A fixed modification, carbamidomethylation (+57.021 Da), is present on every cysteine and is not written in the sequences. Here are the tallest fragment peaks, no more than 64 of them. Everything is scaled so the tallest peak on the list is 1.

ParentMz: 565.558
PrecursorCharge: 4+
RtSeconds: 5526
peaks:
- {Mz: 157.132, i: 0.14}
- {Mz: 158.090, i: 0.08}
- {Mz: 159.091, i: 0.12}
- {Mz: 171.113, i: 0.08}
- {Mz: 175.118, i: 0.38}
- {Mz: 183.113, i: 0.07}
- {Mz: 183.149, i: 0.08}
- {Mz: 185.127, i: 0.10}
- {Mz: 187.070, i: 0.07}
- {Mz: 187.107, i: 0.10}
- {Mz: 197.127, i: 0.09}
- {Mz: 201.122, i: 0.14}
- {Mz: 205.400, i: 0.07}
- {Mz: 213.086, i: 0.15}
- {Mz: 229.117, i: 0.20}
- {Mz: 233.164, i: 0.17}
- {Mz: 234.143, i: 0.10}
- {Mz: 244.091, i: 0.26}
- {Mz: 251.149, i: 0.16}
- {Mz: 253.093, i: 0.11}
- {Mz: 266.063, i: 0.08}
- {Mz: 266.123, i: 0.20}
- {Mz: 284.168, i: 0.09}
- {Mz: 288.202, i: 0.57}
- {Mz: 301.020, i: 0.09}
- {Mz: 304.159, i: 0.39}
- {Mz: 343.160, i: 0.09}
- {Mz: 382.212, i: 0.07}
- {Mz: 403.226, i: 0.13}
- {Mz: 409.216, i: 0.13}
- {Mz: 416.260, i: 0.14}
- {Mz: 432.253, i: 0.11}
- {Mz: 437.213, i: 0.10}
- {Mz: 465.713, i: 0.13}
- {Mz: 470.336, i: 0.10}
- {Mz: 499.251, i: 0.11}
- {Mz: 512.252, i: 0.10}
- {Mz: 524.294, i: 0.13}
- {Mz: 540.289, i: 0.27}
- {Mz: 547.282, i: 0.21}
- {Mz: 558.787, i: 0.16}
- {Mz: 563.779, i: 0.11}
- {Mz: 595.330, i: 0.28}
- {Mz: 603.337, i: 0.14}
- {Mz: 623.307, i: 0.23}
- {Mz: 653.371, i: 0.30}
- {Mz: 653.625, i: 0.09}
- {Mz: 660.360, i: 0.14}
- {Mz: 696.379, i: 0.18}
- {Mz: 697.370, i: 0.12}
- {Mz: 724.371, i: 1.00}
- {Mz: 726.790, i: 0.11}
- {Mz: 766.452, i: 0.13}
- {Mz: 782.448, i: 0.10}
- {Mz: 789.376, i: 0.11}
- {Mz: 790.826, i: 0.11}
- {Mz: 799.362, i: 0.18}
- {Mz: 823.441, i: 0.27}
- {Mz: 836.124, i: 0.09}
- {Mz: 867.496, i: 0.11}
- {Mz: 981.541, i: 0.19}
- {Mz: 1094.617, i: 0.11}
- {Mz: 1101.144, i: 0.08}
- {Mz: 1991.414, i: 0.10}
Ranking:
1) AARPAGAEVVDQLNTLIHDIR: confident, 99%
Modified residues: none | Share of listed intensity explained: 53% | Bond coverage: 14 of 20 | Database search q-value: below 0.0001 | Protein: histidine kinase (NITMOv2_0515, A0A0K2G7L0) | Neutral mass: 2258.203 Da | Residues the ladder does not order: A1-A5, V10-Q12
Peak annotations: 175.118 y1 | 288.202 y2 | 403.226 y3 | 540.289 y4 | 653.371 y5 | 766.452 y6 | 867.496 y7 | 981.541 y8 | 1094.617 y9 | 234.143 b5++ | 524.294 b6 | 595.330 b7 | 724.371 b8 | 823.441 b9 | 158.090 y1-NH3 | 603.337 y10-NH3++ | 660.360 y11-H2O++ | 696.379 a8 | 201.122 EV-CO internal | 229.117 EV internal | 244.091 DQ internal | 251.149 IH internal | 253.093 HD internal | 343.160 VDQ internal

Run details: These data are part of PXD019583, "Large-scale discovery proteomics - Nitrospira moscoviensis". Organism(s): Nitrospira moscoviensis. Digested with trypsin. Source instrument: Q Exactive.